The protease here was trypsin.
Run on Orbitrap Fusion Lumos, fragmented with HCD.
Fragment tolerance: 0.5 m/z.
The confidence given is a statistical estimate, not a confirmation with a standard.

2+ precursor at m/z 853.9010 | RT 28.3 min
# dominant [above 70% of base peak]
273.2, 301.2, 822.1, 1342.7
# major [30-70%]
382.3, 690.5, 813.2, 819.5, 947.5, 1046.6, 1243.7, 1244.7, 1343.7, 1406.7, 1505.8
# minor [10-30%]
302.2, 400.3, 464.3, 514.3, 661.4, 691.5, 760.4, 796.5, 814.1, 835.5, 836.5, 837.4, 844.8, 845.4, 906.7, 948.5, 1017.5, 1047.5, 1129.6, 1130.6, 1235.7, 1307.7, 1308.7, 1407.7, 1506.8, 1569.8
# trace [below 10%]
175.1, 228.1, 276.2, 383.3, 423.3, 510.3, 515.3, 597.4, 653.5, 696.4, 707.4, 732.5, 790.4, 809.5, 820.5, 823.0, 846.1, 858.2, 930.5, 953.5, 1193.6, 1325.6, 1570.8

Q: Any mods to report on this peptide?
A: Yes, the following: oxidation on M5.

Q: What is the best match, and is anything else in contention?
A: HYVNM[+15.9949]VQEPEFAAR (99%)

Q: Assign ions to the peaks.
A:
| m/z | ion |
|---|---|
| 175.1 | y1+ |
| 464.3 | y4+ |
| 690.5 | y6+ |
| 819.5 | y7+ |
| 947.5 | y8+ |
| 1046.6 | y9+ |
| 1193.6 | y10+ |
| 597.4 | y10++ |
| 1307.7 | y11+ |
| 1406.7 | y12+ |
| 1569.8 | y13+ |
| 301.2 | b2+ |
| 400.3 | b3+ |
| 514.3 | b4+ |
| 661.4 | b5+ |
| 760.4 | b6+ |
| 1017.5 | b8+ |
| 1243.7 | b10+ |
| 228.1 | y2-H2O+ |
| 930.5 | y8-NH3+ |
| 382.3 | b3-H2O+ |
| 273.2 | a2+ |
| 732.5 | a6+ |
| 844.8 | precursor-H2O++ |
| 383.3 | b3-H2O+ isotope |
| 691.5 | y6+ isotope |
| 820.5 | y7+ isotope |
| 948.5 | y8+ isotope |
| 1047.5 | y9+ isotope |
| 1244.7 | b10+ isotope |
| 1308.7 | y11+ isotope |
| 1407.7 | y12+ isotope |
| 1570.8 | y13+ isotope |

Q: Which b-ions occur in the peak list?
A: b2, b3, b4, b5, b6, b8 and b10.

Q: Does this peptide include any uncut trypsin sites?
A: None.